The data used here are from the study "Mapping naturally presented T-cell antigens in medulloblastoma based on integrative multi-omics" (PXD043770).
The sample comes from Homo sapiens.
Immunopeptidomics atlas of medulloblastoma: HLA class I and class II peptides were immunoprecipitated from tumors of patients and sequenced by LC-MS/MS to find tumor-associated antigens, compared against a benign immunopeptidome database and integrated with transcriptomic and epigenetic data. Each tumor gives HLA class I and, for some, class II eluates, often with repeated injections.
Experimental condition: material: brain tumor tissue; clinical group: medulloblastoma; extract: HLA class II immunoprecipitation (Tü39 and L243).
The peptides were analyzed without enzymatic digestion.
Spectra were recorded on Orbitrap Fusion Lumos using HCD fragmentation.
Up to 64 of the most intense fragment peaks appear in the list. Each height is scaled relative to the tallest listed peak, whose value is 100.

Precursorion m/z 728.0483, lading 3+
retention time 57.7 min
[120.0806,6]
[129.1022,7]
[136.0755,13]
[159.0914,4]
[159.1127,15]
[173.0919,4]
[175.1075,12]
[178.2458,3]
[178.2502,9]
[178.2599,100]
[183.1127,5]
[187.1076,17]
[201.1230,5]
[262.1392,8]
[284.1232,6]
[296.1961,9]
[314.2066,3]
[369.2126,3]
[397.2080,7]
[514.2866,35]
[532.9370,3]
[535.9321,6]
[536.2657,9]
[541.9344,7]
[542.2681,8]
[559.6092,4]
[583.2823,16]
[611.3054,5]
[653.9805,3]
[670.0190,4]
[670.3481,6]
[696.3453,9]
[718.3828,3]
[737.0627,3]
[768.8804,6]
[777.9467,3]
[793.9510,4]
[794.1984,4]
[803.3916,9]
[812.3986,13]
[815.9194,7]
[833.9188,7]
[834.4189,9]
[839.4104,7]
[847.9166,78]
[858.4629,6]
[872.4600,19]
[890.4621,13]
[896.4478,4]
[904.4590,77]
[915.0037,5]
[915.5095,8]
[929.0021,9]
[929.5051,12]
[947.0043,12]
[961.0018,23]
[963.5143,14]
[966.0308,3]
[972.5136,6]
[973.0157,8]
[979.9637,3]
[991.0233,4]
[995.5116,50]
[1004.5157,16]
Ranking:
#1 VPDRDPASPLRM[Oxidation]ANSALISVG - 0.90
Mods: oxidation on M12
Monoisotopic mass: 2181.1212 Da
Precursor mass error: +0.9 ppm
Intensity explained: 42%
Cleavages seen: 7 of 20
Protein match: Transmembrane glycoprotein NMB (GPNMB, Q14956)
Protein positions: 485-505
Organism: Homo sapiens
Neutral mass: 2181.123 Da
Peak assignments: 175.1075 -> y2 | 262.1392 -> y3 | 284.1232 -> internal-DPA | 296.1961 -> internal-LIS-H2O | 314.2066 -> internal-LIS | 369.2126 -> internal-ASPL | 583.2823 -> b5 | 768.8804 -> b14++ | 803.3916 -> b15-H2O++ | 812.3986 -> b15++ | 839.4104 -> b16-NH3++ | 847.9166 -> b16++ | 904.4590 -> b17++ | 961.0018 -> b18++ | 995.5116 -> b19-H2O++ | 1004.5157 -> b19++